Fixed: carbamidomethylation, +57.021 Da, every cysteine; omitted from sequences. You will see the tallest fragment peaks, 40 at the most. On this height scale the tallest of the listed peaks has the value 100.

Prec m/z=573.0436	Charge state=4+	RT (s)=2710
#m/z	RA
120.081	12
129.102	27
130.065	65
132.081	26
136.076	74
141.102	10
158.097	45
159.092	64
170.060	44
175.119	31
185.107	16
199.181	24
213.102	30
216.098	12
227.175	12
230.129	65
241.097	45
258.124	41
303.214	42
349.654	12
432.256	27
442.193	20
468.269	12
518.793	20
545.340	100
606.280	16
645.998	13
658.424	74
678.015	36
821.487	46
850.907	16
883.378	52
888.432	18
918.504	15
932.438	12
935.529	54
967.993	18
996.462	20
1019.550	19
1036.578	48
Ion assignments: {"175.119": "y1+ +R", "303.214": "y2+ +K", "432.256": "y3+ +E", "545.340": "y4+ +L", "658.424": "y5+ +I", "821.487": "y6+ +Y", "935.529": "y7+ +N", "468.269": "y7++", "1036.578": "y8+ +T", "518.793": "y8++", "967.993": "y17++", "678.015": "y18+++ +P", "258.124": "b2+ +WA", "918.504": "y7-NH3+", "1019.550": "y8-NH3+", "230.129": "a2+", "199.181": "internal IL-CO", "216.098": "internal TN", "227.175": "internal IL", "136.076": "Y immonium", "159.092": "W immonium"}
Peptide: WAPPKDDGGSEITNYILEKR (99%)
Cleavages seen: 10 of 19
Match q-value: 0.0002
Source protein: Titin (TTN, Q8WZ42)
Organism: Homo sapiens
Precursor neutral mass: 2288.145 Da

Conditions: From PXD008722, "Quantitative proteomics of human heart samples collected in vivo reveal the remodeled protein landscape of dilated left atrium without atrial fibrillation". Organism of origin: Homo sapiens. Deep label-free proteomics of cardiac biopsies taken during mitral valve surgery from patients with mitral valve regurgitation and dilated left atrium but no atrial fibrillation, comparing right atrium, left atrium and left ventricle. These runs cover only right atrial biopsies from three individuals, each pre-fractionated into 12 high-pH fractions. Sample conditions: material: right atrium biopsy; clinical group: mitral valve regurgitation; fraction: 7. Proteins were digested with trypsin. MS/MS on Q Exactive, fragmentation by HCD.